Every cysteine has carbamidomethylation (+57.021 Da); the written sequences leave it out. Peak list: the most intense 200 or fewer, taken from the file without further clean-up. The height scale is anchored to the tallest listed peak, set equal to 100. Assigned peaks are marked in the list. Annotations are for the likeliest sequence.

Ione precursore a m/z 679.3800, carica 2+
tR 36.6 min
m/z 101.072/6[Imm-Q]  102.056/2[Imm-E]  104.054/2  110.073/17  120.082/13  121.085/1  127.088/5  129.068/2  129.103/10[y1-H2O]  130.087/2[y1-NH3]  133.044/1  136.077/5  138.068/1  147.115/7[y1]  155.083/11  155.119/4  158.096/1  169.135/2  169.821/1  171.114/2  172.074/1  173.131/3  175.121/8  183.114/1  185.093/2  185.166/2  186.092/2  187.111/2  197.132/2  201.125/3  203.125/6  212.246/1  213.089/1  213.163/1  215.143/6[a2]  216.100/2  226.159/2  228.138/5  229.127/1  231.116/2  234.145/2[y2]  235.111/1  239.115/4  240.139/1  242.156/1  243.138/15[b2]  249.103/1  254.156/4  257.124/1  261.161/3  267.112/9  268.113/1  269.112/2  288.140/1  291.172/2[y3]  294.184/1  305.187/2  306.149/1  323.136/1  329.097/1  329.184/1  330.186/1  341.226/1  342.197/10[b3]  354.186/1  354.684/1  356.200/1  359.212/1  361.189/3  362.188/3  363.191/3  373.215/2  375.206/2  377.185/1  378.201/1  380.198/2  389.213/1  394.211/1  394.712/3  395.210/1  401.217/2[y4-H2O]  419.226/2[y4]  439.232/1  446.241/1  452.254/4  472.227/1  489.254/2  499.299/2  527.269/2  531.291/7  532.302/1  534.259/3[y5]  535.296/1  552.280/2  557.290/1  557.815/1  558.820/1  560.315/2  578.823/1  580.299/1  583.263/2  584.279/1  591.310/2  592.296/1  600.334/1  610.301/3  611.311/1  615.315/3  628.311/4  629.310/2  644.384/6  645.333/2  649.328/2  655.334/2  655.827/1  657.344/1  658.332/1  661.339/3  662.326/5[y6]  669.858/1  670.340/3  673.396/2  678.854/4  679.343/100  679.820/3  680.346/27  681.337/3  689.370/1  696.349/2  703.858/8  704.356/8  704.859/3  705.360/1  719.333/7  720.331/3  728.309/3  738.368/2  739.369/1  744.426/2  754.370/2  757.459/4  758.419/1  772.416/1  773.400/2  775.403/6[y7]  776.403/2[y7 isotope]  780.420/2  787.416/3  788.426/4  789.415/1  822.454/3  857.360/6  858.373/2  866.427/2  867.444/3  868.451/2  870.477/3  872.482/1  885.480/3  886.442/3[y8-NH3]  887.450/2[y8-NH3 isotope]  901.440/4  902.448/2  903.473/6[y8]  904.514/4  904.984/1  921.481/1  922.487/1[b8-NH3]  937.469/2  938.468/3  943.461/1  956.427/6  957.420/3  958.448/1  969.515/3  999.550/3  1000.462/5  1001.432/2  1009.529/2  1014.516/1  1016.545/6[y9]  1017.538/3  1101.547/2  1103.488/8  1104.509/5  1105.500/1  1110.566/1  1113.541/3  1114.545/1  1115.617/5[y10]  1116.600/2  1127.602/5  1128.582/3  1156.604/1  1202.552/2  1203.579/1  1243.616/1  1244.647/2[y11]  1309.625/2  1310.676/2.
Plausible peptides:
#1 IEVLQLQDQGSK: almost certain, 99%
PTMs: none; Elemental formula: C58H100N16O21; Calculated mass: 1356.7249 Da; Organism: Homo sapiens; Precursor neutral mass: 1356.745 Da; Cleavage: one end was not made by the enzyme; Residues whose order the peaks leave open: none

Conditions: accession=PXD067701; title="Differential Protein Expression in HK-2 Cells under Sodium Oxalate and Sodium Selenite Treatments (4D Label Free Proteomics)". The sample comes from Homo sapiens. Sample details: strain: HK-2; material: cells. Digested with trypsin. Instrument: Q Exactive, HCD.